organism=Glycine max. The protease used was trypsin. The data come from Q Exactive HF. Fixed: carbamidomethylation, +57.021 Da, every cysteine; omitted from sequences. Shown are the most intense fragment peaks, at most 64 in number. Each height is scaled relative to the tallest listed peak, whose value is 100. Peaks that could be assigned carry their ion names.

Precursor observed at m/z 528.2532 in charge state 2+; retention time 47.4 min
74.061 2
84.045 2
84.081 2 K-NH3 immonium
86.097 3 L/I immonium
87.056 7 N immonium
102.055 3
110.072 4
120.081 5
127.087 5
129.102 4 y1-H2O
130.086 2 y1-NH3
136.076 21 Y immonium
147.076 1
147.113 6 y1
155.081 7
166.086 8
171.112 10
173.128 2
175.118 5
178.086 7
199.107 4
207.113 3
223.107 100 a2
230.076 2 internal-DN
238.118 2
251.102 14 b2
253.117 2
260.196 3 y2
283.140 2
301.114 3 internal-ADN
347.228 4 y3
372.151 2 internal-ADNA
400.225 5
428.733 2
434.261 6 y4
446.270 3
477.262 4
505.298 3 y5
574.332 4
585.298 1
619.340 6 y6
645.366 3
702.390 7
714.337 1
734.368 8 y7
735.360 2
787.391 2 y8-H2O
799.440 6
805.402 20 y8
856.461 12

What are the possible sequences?
1) SYADNASSLK - high
Further peaks fit a co-eluting peptide: TPGPGAQSALR [z=2] - y1 = 175.118, b2 = 199.107, y4 = 446.270, y5 = 574.332, y6 = 645.366, y7 = 702.390, y8 = 799.440, y9 = 856.461